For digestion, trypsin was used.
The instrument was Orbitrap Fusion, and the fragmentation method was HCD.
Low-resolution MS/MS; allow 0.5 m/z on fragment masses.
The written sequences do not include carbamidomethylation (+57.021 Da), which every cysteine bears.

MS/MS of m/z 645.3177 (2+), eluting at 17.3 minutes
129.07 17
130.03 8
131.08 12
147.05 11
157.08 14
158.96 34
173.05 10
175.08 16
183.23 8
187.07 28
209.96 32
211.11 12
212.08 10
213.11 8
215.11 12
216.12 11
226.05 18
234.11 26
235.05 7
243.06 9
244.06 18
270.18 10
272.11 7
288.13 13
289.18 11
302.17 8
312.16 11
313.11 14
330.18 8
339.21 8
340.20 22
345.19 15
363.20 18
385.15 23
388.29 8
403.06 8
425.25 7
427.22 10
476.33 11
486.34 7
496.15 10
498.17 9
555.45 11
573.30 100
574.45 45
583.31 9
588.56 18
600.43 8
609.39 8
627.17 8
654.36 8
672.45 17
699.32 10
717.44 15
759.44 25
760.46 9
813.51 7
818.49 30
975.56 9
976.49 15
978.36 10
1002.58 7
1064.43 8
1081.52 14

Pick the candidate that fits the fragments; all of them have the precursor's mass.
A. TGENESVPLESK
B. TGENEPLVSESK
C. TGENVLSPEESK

TGENESVPLESK, choice A.

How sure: confident
Ions assigned: {"y(1)-H2O": 129.07, "a(2)": 131.08, "y(1)": 147.05, "b(2)": 158.96, "y(2)": 234.11, "b(3)-H2O": 270.18, "b(3)": 288.13, "y(3)-H2O": 345.19, "y(3)": 363.20, "b(4)-NH3": 385.15, "y(4)": 476.33, "y(5)": 573.30, "y(5) 13C": 574.45, "y(6)-H2O": 654.36, "y(6)": 672.45, "b(7)-H2O": 699.32, "b(7)": 717.44, "y(7)": 759.44, "y(7) 13C": 760.46, "y(9)": 1002.58}